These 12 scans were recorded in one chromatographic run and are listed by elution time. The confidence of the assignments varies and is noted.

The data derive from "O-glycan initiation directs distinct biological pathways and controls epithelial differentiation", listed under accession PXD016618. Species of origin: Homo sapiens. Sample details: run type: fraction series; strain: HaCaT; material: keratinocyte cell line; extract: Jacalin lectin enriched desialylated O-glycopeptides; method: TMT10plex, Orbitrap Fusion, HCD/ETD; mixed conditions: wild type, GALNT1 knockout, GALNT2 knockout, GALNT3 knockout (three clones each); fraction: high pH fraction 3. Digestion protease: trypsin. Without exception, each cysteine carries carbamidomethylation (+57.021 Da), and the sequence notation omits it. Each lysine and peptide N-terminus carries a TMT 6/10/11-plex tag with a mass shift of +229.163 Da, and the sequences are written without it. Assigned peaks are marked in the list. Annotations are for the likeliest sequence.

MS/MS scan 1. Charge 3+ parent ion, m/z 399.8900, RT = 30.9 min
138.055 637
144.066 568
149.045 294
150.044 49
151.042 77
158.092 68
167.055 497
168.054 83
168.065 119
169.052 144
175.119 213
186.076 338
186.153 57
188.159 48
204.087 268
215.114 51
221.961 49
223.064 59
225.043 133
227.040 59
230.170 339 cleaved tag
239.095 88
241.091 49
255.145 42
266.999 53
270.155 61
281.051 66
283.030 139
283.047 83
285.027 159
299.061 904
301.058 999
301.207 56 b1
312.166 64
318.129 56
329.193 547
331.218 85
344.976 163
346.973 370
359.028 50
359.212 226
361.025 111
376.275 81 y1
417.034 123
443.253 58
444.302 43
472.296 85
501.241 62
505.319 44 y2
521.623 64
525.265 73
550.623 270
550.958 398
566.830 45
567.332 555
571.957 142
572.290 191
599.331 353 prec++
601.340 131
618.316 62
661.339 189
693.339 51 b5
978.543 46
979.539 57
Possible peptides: {"ATGM[+15.9949]SEK": "85%"}

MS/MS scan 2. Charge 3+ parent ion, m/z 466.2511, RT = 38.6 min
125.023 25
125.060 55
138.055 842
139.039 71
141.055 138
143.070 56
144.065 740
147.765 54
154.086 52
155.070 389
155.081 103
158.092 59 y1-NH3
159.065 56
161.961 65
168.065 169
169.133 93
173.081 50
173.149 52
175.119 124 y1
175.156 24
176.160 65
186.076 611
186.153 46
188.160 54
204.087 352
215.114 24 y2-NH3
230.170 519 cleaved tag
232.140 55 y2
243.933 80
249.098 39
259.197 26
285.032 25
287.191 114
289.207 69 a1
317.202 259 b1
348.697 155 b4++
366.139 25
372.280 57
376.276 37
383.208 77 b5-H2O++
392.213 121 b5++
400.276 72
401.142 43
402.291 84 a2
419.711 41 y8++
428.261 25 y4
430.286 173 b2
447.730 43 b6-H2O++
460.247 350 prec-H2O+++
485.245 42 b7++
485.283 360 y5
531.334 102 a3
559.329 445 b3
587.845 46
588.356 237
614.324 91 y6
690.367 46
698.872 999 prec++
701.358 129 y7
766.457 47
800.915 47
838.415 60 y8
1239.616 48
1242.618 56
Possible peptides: {"SLEHSEGPVGR": "99%"}

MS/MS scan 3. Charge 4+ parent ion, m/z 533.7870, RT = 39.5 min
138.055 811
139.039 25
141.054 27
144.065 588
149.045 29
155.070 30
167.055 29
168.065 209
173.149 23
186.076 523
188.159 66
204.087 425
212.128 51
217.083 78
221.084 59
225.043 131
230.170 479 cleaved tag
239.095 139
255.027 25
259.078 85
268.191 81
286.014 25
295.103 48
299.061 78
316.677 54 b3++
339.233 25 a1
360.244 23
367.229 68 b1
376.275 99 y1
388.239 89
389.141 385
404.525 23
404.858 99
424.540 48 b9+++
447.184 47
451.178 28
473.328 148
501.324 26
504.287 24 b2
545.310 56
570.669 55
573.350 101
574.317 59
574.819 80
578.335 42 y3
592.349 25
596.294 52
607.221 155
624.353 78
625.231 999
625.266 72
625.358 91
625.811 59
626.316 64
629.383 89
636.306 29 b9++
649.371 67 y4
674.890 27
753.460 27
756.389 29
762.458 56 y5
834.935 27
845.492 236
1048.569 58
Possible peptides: {"HHQASETHNVIASDK": "90%"}

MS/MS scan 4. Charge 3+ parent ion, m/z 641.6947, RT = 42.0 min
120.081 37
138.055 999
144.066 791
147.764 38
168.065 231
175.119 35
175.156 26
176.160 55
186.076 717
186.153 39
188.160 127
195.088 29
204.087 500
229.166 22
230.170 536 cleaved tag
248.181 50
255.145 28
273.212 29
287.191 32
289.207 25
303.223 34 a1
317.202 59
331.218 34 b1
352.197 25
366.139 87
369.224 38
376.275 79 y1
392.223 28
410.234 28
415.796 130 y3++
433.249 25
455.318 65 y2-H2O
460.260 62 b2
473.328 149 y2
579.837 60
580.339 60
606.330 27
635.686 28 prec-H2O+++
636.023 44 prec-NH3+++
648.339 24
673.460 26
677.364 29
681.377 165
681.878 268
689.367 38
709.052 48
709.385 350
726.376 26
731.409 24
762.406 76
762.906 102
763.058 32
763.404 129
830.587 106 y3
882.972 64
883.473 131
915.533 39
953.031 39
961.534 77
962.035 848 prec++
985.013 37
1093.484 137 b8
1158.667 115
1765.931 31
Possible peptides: {"TESENTSDKPK": "60%"}

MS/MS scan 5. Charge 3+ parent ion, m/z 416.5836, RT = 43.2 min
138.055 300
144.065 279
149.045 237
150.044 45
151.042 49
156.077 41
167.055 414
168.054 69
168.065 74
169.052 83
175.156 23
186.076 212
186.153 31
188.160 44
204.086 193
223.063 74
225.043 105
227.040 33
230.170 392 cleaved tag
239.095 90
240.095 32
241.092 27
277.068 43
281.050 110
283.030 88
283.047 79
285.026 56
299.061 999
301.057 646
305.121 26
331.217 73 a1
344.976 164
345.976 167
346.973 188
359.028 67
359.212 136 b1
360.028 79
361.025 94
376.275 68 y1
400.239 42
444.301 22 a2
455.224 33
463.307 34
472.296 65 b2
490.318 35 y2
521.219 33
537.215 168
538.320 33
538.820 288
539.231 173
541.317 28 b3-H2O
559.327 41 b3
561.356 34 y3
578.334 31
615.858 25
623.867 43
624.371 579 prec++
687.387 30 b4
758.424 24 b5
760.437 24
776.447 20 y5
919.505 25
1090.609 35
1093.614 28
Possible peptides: {"EISQANK": "90%"}

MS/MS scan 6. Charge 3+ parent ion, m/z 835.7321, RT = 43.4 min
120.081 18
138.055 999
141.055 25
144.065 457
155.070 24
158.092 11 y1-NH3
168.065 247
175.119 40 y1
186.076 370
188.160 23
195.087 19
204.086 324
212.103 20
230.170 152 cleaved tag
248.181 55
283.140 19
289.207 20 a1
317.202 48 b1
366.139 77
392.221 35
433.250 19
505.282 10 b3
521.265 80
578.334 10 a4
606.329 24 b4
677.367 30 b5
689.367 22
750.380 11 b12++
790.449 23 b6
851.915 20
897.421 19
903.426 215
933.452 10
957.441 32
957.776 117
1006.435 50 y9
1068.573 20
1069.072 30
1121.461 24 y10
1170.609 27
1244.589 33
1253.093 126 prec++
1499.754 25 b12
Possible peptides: {"STSTALPPREDDSSQSPNACR": "90%"}

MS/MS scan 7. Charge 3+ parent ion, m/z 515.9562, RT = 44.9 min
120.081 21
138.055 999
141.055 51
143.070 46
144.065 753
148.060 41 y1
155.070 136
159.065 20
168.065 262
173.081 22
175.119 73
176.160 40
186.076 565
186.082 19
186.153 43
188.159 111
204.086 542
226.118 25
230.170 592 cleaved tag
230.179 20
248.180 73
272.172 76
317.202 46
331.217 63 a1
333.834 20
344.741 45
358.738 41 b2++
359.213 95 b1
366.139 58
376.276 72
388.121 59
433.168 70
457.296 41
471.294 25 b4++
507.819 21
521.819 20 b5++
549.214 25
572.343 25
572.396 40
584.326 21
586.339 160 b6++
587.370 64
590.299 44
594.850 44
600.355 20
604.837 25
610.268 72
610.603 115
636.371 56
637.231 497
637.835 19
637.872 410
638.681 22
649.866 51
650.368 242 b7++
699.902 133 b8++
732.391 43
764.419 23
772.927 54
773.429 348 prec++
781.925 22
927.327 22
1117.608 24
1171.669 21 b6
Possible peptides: {"EKPQTEQVE": "90%"}

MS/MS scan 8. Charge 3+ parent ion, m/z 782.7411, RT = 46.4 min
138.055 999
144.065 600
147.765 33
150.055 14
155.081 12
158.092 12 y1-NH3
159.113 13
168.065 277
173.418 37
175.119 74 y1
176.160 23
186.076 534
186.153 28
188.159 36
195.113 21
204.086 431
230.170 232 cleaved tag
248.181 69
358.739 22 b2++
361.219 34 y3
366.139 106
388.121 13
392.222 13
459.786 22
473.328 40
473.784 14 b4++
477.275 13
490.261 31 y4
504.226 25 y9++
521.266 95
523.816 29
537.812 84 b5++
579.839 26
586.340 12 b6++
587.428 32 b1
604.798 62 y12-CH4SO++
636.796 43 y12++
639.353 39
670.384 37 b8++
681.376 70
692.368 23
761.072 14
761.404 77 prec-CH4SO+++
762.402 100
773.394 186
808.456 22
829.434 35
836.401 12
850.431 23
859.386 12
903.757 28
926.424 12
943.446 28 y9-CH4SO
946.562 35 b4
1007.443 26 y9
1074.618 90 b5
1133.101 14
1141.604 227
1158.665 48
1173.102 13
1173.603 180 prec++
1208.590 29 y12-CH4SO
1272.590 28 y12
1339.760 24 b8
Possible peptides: {"KETEQPPAPGSM[+15.9949]EESVR": "85%"}

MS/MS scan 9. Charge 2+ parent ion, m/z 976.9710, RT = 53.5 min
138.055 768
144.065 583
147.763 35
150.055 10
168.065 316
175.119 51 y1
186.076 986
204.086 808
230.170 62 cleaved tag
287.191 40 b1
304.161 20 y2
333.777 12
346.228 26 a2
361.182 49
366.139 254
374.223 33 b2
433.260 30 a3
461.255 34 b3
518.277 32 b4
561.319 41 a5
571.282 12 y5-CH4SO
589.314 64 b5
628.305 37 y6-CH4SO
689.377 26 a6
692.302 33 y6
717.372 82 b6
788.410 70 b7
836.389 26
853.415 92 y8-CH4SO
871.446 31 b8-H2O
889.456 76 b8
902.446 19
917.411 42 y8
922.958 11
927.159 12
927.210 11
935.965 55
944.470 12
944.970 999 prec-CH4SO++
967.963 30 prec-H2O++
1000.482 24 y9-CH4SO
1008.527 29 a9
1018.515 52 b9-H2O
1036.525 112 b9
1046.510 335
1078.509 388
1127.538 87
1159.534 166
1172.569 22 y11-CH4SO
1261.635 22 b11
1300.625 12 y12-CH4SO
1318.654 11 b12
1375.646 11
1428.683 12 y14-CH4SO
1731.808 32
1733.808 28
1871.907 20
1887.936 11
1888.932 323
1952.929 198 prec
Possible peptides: {"GSSGAQATFPQGPSM[+15.9949]ER": "90%"}

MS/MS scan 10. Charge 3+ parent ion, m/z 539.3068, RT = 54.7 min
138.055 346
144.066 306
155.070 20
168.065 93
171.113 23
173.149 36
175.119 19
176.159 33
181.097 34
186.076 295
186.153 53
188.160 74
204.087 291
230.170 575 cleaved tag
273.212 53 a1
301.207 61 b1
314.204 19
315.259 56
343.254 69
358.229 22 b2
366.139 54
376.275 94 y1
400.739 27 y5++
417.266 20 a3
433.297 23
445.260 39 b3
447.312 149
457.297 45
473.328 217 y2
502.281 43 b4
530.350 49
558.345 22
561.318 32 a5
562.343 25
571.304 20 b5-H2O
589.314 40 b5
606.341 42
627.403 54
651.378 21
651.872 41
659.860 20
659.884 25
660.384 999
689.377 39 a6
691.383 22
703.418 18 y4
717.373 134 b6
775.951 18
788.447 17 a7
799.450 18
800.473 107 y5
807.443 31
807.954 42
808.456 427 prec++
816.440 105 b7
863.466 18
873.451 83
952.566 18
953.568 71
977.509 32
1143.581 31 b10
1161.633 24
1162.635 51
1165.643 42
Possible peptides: {"AGSGSQVPTEPK": "99%"}

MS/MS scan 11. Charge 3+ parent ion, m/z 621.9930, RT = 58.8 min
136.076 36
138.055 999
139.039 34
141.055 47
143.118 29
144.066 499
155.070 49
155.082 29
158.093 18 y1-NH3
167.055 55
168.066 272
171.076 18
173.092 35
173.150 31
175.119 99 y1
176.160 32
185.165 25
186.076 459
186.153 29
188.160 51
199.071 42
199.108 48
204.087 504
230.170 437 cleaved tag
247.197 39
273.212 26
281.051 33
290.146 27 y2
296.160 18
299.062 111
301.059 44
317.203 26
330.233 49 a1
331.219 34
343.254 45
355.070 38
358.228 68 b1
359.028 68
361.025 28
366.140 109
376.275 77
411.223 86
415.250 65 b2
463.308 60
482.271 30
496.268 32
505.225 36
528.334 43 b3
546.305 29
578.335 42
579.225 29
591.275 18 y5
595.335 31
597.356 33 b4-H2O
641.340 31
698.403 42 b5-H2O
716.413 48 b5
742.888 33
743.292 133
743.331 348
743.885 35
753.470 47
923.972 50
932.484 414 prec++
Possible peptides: {"QGLSTVSNSGLTAEDR": "90%"}

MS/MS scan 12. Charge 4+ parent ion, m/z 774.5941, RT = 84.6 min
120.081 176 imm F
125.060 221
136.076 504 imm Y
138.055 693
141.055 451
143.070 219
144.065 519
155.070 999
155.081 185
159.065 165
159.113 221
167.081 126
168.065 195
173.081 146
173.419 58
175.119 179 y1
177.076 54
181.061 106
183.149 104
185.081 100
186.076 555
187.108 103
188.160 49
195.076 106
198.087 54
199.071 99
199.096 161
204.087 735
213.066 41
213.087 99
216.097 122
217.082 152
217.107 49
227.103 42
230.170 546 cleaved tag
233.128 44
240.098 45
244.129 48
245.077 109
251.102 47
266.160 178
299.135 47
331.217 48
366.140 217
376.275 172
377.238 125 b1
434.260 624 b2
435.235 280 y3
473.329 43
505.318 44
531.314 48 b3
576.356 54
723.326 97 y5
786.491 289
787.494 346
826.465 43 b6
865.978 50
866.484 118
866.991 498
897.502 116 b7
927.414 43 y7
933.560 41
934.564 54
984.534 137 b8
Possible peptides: {"FGPPPTASPGYSDEYEEDGFCQPYR": "90%"}